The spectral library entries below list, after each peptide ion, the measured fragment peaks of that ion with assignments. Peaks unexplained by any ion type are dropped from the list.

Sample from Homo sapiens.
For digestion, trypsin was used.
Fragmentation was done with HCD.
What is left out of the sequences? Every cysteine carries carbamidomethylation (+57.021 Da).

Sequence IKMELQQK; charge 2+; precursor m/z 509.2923
101.071	3	immonium Q
101.107	2	immonium K
102.055	3	immonium E
129.102	100	y1-18
130.086	6	y1-17
147.113	10	y1
242.186	5	b2
257.160	2	y2-18
258.144	4	y2-17
275.171	3	y2
373.226	2	b3
385.218	2	y3-18
386.205	3	y3-17
444.233	3	y7-17^2+
452.749	12	y7^2+
516.314	3	y4
645.357	4	y5
759.374	2	y6-17
776.396	24	y6
904.487	3	y7
Assignment confidence: 99%

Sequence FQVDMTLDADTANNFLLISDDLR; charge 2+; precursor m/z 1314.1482
120.082	22	immonium F
175.121	15	y1
247.076	2	internal DM
259.109	5	b2-17
276.136	57	b2
288.205	61	y2
330.113	5	internal DMT-18
343.164	4	internal QVD
348.124	5	internal DMT
375.208	6	b3
403.233	18	y3
447.194	3	internal VDMT
461.211	4	internal DMTL
473.205	3	b4-17
490.233	18	b4
518.260	11	y4
605.293	100	y5
621.281	4	b5
704.310	4	b6-18
705.308	4	b6-17
718.375	59	y6
722.325	4	b6
831.460	53	y7
835.397	5	b7
944.551	20	y8
950.428	5	b8
1091.616	7	y9
1205.657	13	y10
1319.698	20	y11
1390.742	18	y12
1491.795	26	y13
1606.847	28	y14
1677.877	27	y15
1775.879	5	y16-17
1792.874	34	y16
1793.877	43	y16 isotope
1905.956	19	y17
2006.998	13	y18
Assignment confidence: 99%

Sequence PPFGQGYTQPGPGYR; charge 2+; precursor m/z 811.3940
120.081	11	immonium F
136.076	11	immonium Y
175.119	15	y1
217.133	36	internal PF-28
245.128	14	internal PF
399.201	11	b4
492.258	13	y4
549.275	11	y5
646.333	100	y6
762.857	63	y14^2+
774.389	10	y7
802.883	18	parent-17^2+
875.432	20	y8
1095.511	56	y10
1280.576	42	y12
1427.655	46	y13
1524.708	15	y14
Assignment confidence: 99%

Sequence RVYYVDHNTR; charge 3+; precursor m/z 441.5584
110.071	66	immonium H
136.076	86	immonium Y
175.119	20	y1
264.137	55	y4^2+
276.168	11	y2
390.209	70	y3
419.238	68	b3
435.553	18	parent-18^3+
435.888	56	parent-17^3+
467.232	14	b7^2+
527.269	94	y4
554.310	15	a4
582.301	100	b4
642.292	58	y5
741.363	17	y6
796.396	67	b6
Assignment confidence: 99%